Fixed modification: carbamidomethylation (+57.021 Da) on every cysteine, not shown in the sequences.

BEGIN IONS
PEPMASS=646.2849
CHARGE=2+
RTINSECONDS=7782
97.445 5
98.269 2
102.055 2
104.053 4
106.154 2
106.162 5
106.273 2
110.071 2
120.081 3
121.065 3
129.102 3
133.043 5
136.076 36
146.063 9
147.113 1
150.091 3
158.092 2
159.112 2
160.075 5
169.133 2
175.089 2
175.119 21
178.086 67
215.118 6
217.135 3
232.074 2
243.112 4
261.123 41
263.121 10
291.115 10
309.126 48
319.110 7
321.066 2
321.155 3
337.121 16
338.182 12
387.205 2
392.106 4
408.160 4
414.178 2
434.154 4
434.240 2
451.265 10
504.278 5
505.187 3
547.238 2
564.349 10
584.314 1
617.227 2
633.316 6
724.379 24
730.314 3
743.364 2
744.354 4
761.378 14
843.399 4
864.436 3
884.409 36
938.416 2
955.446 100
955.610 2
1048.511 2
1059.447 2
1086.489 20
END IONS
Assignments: 104.053 = immonium M | 133.043 = immonium C(cam) | 136.076 = immonium Y | 158.092 = y1-NH3 | 175.119 = y1 | 178.086 = a1 | 232.074 = int AC | 309.126 = a2 | 319.110 = b2-H2O | 321.066 = int CC | 321.155 = y2-NH3 | 337.121 = b2 | 338.182 = y2 | 387.205 = int CLL | 392.106 = int ACC | 408.160 = b3 | 434.154 = int CCL | 434.240 = y3-NH3 | 451.265 = y3 | 505.187 = int ACCL | 547.238 = int CCLL | 564.349 = y4 | 724.379 = y5 | 884.409 = y6 | 938.416 = y7-NH3 | 955.446 = y7 | 1086.489 = y8
Interpretation: (+42.01)-YMACCLLYR
Confidence in the match: fairly confident, 85%
Formula: C56H86N14O15S3
Theoretical neutral mass: 1290.5559 Da
Error: -0.5 ppm
Matched intensity: 71%
Cleavages seen: 8 of 8
Neutral mass: 1290.555 Da
Residues whose order the peaks leave open: none

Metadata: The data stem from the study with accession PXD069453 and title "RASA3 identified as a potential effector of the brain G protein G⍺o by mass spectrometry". The sample was taken from Mus musculus. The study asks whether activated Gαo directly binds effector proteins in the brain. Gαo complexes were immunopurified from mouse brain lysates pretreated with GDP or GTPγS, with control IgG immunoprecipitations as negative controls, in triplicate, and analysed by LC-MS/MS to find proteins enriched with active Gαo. Recorded for this sample: material: whole brain lysate immunoprecipitate; treatment: anti-Gαo IP, GTPγS; dose: 100 µM nucleotide; extract: gel plug in-gel tryptic digest. Protein cleavage by trypsin. Precursors were fragmented using HCD; instrument: Q Exactive Plus.